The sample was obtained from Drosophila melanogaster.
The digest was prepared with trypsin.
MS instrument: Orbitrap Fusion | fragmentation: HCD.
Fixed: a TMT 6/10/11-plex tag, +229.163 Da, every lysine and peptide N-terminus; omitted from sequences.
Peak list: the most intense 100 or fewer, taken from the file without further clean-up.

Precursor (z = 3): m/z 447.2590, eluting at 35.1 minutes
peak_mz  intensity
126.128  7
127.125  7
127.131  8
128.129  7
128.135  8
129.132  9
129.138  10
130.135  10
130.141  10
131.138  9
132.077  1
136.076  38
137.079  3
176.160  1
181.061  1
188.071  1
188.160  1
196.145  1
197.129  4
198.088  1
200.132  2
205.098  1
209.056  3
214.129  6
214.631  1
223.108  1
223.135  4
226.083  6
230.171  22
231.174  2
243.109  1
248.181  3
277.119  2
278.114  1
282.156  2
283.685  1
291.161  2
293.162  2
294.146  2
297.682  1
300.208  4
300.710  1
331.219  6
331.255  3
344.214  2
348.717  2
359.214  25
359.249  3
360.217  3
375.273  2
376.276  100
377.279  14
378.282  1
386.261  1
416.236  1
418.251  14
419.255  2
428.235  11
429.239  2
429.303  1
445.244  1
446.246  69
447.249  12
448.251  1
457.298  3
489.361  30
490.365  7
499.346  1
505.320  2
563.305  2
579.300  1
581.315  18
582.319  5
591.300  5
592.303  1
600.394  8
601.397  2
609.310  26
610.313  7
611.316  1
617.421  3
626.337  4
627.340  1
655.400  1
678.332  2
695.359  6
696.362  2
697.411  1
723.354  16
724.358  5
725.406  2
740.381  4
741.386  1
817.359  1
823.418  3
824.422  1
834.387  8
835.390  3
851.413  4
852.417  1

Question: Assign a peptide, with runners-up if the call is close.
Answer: ESYNQLK
Certainty: firm, 98%

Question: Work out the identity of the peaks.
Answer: reporter = 126.128 | reporter = 127.125 | reporter = 127.131 | reporter = 128.129 | reporter = 128.135 | reporter = 129.132 | reporter = 129.138 | reporter = 130.135 | reporter = 130.141 | reporter = 131.138 | immonium Y = 136.076 | immonium Y iso1 = 137.079 | cleaved tag = 230.171 | cleaved tag iso1 = 231.174 | internal NQ = 243.109 | internal YN = 278.114 | a1 = 331.219 | b1 = 359.214 | y1-NH3 = 359.249 | b1 iso1 = 360.217 | y1 = 376.276 | y1 iso1 = 377.279 | y1 iso2 = 378.282 | a2 = 418.251 | a2 iso1 = 419.255 | b2-H2O = 428.235 | b2-H2O iso1 = 429.239 | y2 = 489.361 | y2 iso1 = 490.365 | a3 = 581.315 | a3 iso1 = 582.319 | b3-H2O = 591.300 | b3-H2O iso1 = 592.303 | y3-NH3 = 600.394 | y3-NH3 iso1 = 601.397 | b3 = 609.310 | b3 iso1 = 610.313 | b3 iso2 = 611.316 | y3 = 617.421 | a4 = 695.359 | a4 iso1 = 696.362 | b4 = 723.354 | b4 iso1 = 724.358 | a5 = 823.418 | a5 iso1 = 824.422 | b5-NH3 = 834.387 | b5-NH3 iso1 = 835.390 | b5 = 851.413 | b5 iso1 = 852.417

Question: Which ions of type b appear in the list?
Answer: b1, b3, b4 and b5.

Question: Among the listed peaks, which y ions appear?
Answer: y1, y2 and y3.